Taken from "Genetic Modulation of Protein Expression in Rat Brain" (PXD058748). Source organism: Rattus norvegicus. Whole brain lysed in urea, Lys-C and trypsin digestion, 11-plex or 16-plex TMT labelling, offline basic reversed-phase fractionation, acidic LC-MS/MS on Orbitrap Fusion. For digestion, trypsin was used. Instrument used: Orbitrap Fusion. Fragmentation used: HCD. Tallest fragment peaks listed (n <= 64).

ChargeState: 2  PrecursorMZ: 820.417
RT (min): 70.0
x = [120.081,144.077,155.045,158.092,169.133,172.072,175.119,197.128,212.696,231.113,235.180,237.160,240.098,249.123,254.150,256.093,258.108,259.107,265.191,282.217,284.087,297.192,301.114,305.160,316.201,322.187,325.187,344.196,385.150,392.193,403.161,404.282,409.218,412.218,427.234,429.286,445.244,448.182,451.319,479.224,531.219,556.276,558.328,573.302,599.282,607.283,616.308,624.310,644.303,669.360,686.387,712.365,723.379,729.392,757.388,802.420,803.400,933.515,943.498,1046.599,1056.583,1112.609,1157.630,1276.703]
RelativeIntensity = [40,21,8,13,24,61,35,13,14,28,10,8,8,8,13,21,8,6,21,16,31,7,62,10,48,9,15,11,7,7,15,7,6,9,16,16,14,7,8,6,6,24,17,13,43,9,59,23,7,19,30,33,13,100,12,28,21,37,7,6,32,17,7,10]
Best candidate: [Acetyl]-QEFM[Oxidation]ILPVGASSFR, very likely, 90%
Bond coverage: 7 of 13
Observed mass: 1638.819 Da
Residues whose order the peaks leave open: Q1-M4, L6-P7, G9-S11
Identified fragments: 120.081 (F immonium), 158.092 (y1-NH3), 175.119 (y1), 254.150 (int. PVG), 305.160 (y2-NH3), 322.187 (y2), 325.187 (int. PVGA), 392.193 (y3-NH3), 409.218 (y3), 412.218 (int. PVGAS), 479.224 (y4-NH3), 607.283 (y6-NH3), 624.310 (y6), 723.379 (y7), 802.420 (y8-H2O), 803.400 (y8-NH3), 933.515 (y9), 1046.599 (y10), 1276.703 (y12-CH4SO)